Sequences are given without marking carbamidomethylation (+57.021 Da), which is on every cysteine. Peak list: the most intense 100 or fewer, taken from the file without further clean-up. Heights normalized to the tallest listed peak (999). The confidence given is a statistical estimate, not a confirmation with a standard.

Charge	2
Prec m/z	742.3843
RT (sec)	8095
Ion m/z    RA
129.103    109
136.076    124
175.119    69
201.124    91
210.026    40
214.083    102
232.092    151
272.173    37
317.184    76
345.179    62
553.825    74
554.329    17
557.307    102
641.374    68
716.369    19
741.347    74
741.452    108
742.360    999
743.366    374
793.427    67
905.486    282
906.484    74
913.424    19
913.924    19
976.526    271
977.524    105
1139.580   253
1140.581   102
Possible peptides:
  SSGLYAYTAINAPR (90%)
Modifications: none
Molecular formula: C66H102N18O21
Error: +5.0 ppm
Taxon: Pseudomonas putida
Precursor neutral mass: 1482.754 Da
Fragment annotation: Y immonium 136.076, y1 175.119, b3-H2O 214.083, b3 232.092, y2 272.173, a4 317.184, b4 345.179, y6 641.374, y8 905.486, y8 M+1 906.484, y9 976.526, y9 M+1 977.524, y10 1139.580, y10 M+1 1140.581

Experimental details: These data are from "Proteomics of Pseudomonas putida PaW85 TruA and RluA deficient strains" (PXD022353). In terms of species, the sample is from Pseudomonas putida KT2440. The sample: strain: PaW85 (KT2440 isogenic); material: whole cells; genotype: truA deletion; medium: M9 glucose + casamino acids; time: mid-log phase. Protease for the digest: trypsin. Acquired on LTQ Orbitrap XL.